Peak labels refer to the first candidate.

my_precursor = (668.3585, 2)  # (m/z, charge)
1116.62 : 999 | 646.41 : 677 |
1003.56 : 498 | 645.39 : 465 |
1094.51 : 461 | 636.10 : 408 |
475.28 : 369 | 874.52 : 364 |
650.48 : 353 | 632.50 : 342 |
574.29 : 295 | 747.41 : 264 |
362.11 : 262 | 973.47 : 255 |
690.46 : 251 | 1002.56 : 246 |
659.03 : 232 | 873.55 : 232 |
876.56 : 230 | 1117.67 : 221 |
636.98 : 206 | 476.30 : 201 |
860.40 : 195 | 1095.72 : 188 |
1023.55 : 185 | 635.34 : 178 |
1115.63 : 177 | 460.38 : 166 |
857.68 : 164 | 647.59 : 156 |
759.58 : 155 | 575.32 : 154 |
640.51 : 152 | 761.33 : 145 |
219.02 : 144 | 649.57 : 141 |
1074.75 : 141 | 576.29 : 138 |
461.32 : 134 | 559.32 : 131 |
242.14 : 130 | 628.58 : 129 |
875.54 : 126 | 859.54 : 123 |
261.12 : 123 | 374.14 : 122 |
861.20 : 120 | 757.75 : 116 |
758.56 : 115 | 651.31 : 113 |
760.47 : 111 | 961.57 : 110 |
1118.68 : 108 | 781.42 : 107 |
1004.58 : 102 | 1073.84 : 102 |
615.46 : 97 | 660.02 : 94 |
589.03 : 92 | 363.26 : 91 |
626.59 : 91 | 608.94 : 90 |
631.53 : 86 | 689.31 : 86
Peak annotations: -
Matches: no peptide assigned
Observed mass: 1334.702 Da

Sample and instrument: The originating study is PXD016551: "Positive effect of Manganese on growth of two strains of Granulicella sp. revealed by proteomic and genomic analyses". The sample analysed here came from Granulicella sp. Sample conditions: strain: 5B5; genome: CP046444; material: cells (cytosolic protein extract); time: day 4 of growth; medium: PSYL5 medium. The protease here was trypsin. MS instrument: LTQ Orbitrap Velos | fragmentation: CID. Fragment m/z values are accurate only to about 0.5.